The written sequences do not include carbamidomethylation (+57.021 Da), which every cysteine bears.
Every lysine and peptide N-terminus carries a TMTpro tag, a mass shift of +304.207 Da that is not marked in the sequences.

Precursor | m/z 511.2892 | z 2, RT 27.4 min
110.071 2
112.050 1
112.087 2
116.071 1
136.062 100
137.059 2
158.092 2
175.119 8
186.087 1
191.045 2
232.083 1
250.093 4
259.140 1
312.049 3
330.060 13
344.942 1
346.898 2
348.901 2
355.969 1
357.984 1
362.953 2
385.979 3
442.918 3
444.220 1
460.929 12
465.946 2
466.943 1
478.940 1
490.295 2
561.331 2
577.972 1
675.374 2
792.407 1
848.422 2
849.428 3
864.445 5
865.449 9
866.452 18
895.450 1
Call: GQANATR
Certainty: 90%
Mods: only the fixed ones; Error: +0.1 ppm; Bond coverage: 4 of 6; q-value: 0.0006; From protein: Microtubule-associated protein tau (MAPT, P10636); Protein's organism: Homo sapiens; Measured neutral mass: 1020.564 Da
Explained peaks: 112.087 imm. R-NH3, 158.092 y1-NH3, 175.119 y1, 259.140 y2-NH3, 444.220 y4-NH3, 490.295 b2, 561.331 b3, 675.374 b4

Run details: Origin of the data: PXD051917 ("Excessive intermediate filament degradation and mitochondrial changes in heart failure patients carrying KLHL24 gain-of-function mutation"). Derived from Homo sapiens. The protease used was trypsin. Fragment spectra were generated by HCD and measured on Orbitrap Exploris 480.